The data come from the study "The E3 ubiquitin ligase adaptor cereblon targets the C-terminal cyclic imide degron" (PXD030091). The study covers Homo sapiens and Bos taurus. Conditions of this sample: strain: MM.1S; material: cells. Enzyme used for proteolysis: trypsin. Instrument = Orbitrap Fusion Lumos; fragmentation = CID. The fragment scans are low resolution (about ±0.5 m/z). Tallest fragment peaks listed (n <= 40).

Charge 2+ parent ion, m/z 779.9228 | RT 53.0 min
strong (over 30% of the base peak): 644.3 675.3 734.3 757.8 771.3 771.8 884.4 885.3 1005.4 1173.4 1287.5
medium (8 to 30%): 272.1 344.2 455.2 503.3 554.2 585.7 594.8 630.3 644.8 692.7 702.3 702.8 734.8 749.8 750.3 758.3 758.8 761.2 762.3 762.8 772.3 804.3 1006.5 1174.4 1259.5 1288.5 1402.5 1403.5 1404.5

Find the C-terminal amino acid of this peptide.
R (arginine).

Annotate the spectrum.
272.1 y2+, 884.4 y8+, 1173.4 y10+, 675.3 b3+, 772.3 b4+, 594.8 b8++, 1287.5 b9+, 644.3 b9++, 455.2 y4-NH3+, 771.3 prec-H2O++, 771.8 prec-NH3++, 1174.4 y10+ M+1, 1288.5 b9+ M+1

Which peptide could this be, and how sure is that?
1) [+229.1629]-RC[+57.0215]EPIAMTVPR, confident

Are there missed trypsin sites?
n = 1; after R1.